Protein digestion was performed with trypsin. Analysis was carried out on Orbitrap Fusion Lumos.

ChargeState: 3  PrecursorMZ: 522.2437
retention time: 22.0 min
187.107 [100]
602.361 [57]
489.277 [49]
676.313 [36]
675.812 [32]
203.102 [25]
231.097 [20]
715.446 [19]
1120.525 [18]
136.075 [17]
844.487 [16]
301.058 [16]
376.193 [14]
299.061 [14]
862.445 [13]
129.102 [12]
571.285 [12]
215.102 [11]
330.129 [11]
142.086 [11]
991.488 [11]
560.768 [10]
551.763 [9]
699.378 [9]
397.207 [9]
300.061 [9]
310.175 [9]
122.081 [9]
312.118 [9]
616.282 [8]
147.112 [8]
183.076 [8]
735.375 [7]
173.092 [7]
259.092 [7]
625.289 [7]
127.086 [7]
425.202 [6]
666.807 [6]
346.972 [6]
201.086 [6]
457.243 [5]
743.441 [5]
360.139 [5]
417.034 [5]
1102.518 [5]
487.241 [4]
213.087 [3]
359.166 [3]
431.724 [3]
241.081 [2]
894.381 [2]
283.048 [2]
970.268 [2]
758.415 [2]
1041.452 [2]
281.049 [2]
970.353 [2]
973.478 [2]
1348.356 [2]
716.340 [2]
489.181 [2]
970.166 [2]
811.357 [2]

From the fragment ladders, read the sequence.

Converting the precursor at m/z 522.2437 (3+) to neutral mass gives 1563.709 Da.

y ladder (C-terminus first), start = water + proton (19.018):
y1 147.112: +128.094 = K
y2 310.175: +163.063 = Y
y3 457.243: +147.068 = F
y4 571.285: +114.042 = N
y5 699.378: +128.093 = K
y6 862.445: +163.067 = Y
y7 991.488: +129.043 = E
y8 1120.525: +129.037 = E
Step from the last y ion to MH+: 444.19 = an unassigned stretch

These singly charged ions give only part of the sequence: (444.19 Da)EEYKNFYK.

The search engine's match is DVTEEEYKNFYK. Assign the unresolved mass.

- DVTE: calculated 444.186, observed 444.19
Peptide mass: 1563.709 Da (calculated).

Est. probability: 0.99
Identified fragments: a2 = 187.11, y10^2 isotope = 676.31, y10^2 = 675.81, internal-TE-CO = 203.10, internal-TE = 231.10, y8 = 1120.53, imm Y = 136.08, y6 = 862.45, y1-H2O = 129.10, y4 = 571.29, b2 = 215.10, y7 = 991.49, y8^2 = 560.77, y8-H2O^2 = 551.76, y5 = 699.38, y2 = 310.18, y9-H2O^2 = 616.28, y1 = 147.11, internal-EE = 259.09, y9^2 = 625.29, y10-H2O^2 = 666.81, y3 = 457.24, internal-TEE = 360.14, y8-H2O = 1102.52, y7-H2O^2 = 487.24, internal-TE-H2O = 213.09, y6^2 = 431.72, internal-EE-H2O = 241.08, y7-H2O = 973.48, y11-H2O^2 = 716.34, internal-TEEE = 489.18
Probable co-eluting peptide: EAEIILNSR (2+), giving b2 = 201.09, b3 = 330.13, y3 = 376.19, y4 = 489.28, y5 = 602.36, y6 = 715.45, y7 = 844.49